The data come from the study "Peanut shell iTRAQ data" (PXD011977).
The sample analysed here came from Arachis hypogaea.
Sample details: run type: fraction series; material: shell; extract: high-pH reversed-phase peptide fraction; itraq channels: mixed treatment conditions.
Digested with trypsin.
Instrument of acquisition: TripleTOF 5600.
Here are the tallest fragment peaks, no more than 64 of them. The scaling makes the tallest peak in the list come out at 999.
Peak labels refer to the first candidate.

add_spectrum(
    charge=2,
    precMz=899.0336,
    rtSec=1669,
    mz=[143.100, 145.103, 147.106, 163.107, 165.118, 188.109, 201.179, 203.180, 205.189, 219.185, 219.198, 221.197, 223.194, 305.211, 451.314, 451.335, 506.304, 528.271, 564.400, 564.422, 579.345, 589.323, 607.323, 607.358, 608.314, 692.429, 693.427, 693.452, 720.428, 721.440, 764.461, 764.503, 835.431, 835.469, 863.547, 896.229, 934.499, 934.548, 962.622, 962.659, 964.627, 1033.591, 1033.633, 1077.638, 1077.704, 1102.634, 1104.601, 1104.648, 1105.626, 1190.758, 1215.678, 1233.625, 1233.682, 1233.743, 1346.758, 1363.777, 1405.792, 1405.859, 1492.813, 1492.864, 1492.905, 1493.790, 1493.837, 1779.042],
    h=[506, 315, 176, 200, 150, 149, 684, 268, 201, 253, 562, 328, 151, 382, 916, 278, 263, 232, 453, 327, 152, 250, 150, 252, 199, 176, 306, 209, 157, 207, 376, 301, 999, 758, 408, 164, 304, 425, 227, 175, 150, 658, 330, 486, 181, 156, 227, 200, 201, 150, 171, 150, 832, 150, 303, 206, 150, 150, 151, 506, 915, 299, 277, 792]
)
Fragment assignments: y(1) +K(itraq8) (451.314); y(2) +I (564.400); y(3) +E (693.452); y(5) +VA (863.547); y(6) +V (962.622); y(7) +D (1077.638); b(3) +(itraq8)-SNT (607.323); b(4) +I (720.428); b(5) +D (835.431); b(6) +V (934.499); b(7) +V (1033.591); b(8) +A (1104.601); b(9) +E (1233.682); b(10) +I (1346.758); b(3)-H2O (589.323); a(3) (579.345); intact tag (305.211)
Leading candidate: (itraq8)-SNTIDVVAEIK(itraq8)
Confidence: 99%
Backbone bonds with an ion: 8 of 10; Protein: NAD-dependent epimerase/dehydratase domain-containing protein (Ahy_Scaffold1g107400, A0A444WVP5); Protein positions: 57-67; Taxon: Arachis hypogaea; Observed mass: 1796.053 Da; Residues whose order the peaks leave open: S1-T3